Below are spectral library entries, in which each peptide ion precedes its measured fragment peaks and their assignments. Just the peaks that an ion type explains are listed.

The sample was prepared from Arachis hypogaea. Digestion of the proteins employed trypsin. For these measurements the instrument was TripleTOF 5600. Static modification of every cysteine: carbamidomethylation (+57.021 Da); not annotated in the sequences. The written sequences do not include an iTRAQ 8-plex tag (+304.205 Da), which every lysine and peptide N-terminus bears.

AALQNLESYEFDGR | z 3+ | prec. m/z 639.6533
136.07 -- 53.56 immonium Y
158.09 -- 14.34 y1-NH3
175.12 -- 11.75 y1
215.12 -- 14.36 y2-NH3
232.14 -- 91.02 y2
305.21 -- 20.24 cleaved tag
347.17 -- 13.04 y3
376.25 -- 92.43 b1
419.30 -- 11.19 a2
447.28 -- 100.00 b2
494.23 -- 13.06 y4
560.37 -- 63.23 b3
623.29 -- 30.03 y5
688.43 -- 41.50 b4
786.34 -- 25.59 y6
802.47 -- 13.61 b5
873.37 -- 77.20 y7
915.54 -- 14.28 b6
984.38 -- 17.72 y8-H2O
1002.40 -- 58.94 y8
1229.52 -- 13.64 y10
Chance of being right: 99%

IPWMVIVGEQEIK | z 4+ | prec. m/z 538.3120
286.14 -- 7.39 internal-VGE
390.31 -- 8.76 a1
415.18 -- 21.55 internal-PWM
418.30 -- 100.00 b1
451.31 -- 76.64 y1
564.39 -- 17.03 y2
693.45 -- 8.09 y3
701.44 -- 16.00 b3
832.46 -- 9.72 b4
931.56 -- 6.83 b5
932.53 -- 8.05 y5-H2O
Chance of being right: 99%